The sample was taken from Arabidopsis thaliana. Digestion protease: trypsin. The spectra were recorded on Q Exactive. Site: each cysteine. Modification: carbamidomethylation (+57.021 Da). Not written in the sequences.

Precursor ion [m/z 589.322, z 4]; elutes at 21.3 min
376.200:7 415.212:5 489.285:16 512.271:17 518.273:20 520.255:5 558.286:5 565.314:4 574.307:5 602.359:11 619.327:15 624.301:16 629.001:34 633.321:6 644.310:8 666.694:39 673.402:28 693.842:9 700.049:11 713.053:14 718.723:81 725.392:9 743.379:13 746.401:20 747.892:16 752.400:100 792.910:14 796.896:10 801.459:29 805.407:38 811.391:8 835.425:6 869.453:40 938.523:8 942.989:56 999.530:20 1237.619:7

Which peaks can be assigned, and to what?
376.200 y3 +SNR
489.285 y4 +L
602.359 y5 +L
673.402 y6 +A
801.459 y7 +Q
938.523 y8 +H
1237.619 y11 +GNQ
619.327 y11^2+
747.892 y13^2+ +EK
805.407 y14^2+ +D
869.453 y15^2+ +K
942.989 y16^2+ +F
629.001 y16^3+
999.530 y17^2+ +I
666.694 y17^3+
718.723 y19^3+ +GV
752.400 y20^3+ +T
796.896 y14-NH3^2+

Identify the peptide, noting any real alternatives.
VTGVIFKDEKGNQHQALLSNR
Confidence: 0.99